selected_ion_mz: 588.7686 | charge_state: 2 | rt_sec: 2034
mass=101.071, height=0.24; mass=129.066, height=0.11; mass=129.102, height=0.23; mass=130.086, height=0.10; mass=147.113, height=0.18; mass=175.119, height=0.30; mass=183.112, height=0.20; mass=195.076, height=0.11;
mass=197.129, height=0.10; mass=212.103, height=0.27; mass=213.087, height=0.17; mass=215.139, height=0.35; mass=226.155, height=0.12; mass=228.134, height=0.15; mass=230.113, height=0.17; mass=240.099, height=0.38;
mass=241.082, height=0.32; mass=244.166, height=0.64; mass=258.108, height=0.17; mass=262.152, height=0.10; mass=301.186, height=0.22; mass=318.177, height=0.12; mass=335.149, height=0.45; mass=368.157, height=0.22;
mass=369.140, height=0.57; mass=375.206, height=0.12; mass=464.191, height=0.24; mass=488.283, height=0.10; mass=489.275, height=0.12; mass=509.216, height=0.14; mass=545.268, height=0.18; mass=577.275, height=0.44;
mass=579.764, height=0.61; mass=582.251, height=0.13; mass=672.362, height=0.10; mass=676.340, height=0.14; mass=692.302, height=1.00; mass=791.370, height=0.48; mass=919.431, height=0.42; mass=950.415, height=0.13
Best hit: QEQVDLEC[+57.0215]R (99%)
Monoisotopic mass: 1175.5241 Da; Precursor error: -1.2 ppm; Matched intensity: 61%; Backbone bonds with an ion: 7 of 8; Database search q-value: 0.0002; Source protein: Nuclear receptor corepressor 1 (Ncor1, Q60974); Location: 992-1000; Taxon: Mus musculus; Precursor neutral mass: 1175.523 Da
Peak labels: 101.071 is a1, 175.119 is y1, 228.134 is QV internal, 230.113 is a2, 240.099 is b2-H2O, 241.082 is b2-NH3, 258.108 is b2, 335.149 is y2, 368.157 is b3-H2O, 369.140 is b3-NH3, 464.191 is y3, 577.275 is y4, 579.764 is p-H2O^2, 582.251 is b5-H2O, 692.302 is y5, 791.370 is y6, 919.431 is y7

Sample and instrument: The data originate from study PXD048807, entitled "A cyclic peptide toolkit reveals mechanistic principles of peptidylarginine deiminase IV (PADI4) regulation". The material is from Mus musculus. Conditions of this sample: strain: E14 mouse embryonic stem cells; material: cell lysate; genotype: stable expression of human PADI4; extract: cyclic peptide pull-down. Proteins were proteolysed with trypsin. Instrument and fragmentation method: Q Exactive, HCD.